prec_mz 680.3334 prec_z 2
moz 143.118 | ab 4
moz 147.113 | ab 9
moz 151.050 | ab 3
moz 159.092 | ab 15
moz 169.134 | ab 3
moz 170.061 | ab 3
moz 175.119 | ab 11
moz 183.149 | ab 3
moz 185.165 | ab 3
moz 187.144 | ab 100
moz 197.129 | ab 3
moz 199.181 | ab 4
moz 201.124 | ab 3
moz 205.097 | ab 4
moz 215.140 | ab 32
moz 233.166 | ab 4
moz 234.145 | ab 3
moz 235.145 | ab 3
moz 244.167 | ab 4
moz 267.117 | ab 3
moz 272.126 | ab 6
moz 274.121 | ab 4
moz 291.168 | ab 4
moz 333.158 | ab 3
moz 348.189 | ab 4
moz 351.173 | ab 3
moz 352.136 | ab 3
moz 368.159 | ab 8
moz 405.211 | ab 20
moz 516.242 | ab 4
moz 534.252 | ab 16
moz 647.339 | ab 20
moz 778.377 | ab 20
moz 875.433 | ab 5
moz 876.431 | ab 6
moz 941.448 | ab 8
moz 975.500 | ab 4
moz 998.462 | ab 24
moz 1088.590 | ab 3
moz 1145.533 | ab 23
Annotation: 147.113 -> y1; 234.145 -> y2; 291.168 -> y3; 348.189 -> y4; 405.211 -> y5; 534.252 -> y6; 647.339 -> y7; 778.377 -> y8; 941.448 -> y9; 998.462 -> y10; 1145.533 -> y11; 215.140 -> b2; 516.242 -> y6-H2O; 197.129 -> b2-H2O; 187.144 -> a2; 205.097 -> FG internal; 352.136 -> GYM internal; 368.159 -> FGY internal
Top hit: TLFGYMLEGGGSK
Confidence: 99%
Modified residues: none; Error: -1.3 ppm; Matched intensity: 76%; Bonds covered: 11 of 12; Protein match: Uroporphyrinogen decarboxylase (A0A8R2ALX9); Peptide ends: one end was not made by the enzyme

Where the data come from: The analysed material came from Bombyx mori. Sample details: material: whole animal; time: egg, freshly laid (white); stage: egg. enzyme=trypsin. Precursors were fragmented using HCD; instrument: Orbitrap Exploris 480.